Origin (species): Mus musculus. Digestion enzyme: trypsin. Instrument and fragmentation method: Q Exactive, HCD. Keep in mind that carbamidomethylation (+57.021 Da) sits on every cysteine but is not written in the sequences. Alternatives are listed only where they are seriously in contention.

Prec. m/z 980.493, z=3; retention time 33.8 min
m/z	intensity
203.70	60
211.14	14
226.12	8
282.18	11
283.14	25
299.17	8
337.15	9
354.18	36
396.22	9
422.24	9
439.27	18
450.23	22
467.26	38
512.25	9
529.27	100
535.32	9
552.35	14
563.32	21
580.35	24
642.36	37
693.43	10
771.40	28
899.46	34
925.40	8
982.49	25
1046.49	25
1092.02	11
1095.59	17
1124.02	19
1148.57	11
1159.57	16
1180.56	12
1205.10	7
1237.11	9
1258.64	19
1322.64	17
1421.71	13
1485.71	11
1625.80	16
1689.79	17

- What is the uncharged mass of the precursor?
  2938.457 Da, which is the difference m/z − 1.00728 multiplied by 3.

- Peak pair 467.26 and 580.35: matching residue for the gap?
  The gap is 113.09, which matches leucine or isoleucine (L/I), residue mass 113.08.

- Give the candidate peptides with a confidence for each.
  LPANALLGEENKGFYYLM(ox)QELPQER, probability 0.99

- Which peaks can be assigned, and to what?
  529.27 = y(4), 642.36 = y(5), 771.40 = y(6), 899.46 = y(7), 450.23 = y(7)^2, 1046.49 = y(8), 1159.57 = y(9), 1322.64 = y(10), 1485.71 = y(11), 1689.79 = y(13), 1124.02 = y(18)^2, 1180.56 = y(19)^2, 1237.11 = y(20)^2, 211.14 = b(2), 282.18 = b(3), 396.22 = b(4), 467.26 = b(5), 580.35 = b(6), 693.43 = b(7), 512.25 = y(4)-NH3, 982.49 = y(8)-CH4SO, 1095.59 = y(9)-CH4SO, 1258.64 = y(10)-CH4SO, 1421.71 = y(11)-CH4SO, 1625.80 = y(13)-CH4SO, 1092.02 = y(18)-CH4SO^2, 1148.57 = y(19)-CH4SO^2, 1205.10 = y(20)-CH4SO^2, 563.32 = b(6)-NH3, 439.27 = a(5), 552.35 = a(6), 226.12 = PQ internal, 283.14 = PAN internal, 299.17 = NAL internal, 354.18 = PANA internal

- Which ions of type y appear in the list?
  y4, y5, y6, y7, y8, y9, y10, y11, y13, y18, y19 and y20.

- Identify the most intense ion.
  m/z 529.27: y(4), the last 4 residues (PQER), charge 1+.

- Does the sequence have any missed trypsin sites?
  Yes, 1: after K12.